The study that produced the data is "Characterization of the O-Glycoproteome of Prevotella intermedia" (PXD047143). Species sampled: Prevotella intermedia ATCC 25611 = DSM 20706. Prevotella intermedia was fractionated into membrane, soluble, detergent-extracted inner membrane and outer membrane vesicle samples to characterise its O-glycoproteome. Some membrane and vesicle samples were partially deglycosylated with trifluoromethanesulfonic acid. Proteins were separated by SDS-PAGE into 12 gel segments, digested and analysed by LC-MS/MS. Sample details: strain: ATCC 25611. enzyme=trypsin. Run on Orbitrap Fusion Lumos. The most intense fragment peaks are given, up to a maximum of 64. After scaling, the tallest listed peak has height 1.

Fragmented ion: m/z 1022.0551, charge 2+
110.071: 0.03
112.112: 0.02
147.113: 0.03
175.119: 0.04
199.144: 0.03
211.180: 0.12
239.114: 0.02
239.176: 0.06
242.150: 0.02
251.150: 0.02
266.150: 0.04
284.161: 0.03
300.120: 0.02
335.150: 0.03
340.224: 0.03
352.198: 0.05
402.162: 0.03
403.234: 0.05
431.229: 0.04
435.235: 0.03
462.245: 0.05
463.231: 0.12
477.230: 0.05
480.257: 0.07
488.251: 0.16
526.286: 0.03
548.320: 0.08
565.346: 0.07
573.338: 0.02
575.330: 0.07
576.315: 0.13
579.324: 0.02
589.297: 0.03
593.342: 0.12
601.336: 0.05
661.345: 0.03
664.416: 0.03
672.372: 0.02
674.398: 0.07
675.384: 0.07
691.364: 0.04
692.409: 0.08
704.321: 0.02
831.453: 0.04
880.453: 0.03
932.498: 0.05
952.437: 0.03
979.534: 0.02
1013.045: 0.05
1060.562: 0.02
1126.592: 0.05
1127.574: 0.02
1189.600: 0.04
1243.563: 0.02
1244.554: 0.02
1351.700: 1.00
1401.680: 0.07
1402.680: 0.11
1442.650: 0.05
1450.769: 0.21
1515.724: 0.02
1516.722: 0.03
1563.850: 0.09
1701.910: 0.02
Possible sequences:
1. QLTHLVPQFVSVFTAAER (prob. 99%)
Precursor mass error: +0.4 ppm
Share of listed intensity explained: 60%
Backbone bonds with an ion: 8 of 17
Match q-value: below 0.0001
Peak identities:
| m/z | ion |
|---|---|
| 175.119 | y1 |
| 880.453 | y8 |
| 1126.592 | y10 |
| 1351.700 | y12 |
| 1450.769 | y13 |
| 1563.850 | y14 |
| 242.150 | b2 |
| 480.257 | b4 |
| 593.342 | b5 |
| 692.409 | b6 |
| 675.384 | b12++ |
| 462.245 | b4-H2O |
| 463.231 | b4-NH3 |
| 575.330 | b5-H2O |
| 576.315 | b5-NH3 |
| 674.398 | b6-H2O |
| 565.346 | a5 |
| 664.416 | a6 |
| 1013.045 | p-H2O++ |
| 239.114 | internal-TH |
| 251.150 | internal-HL |
| 352.198 | internal-LTH |
| 110.071 | imm(H) |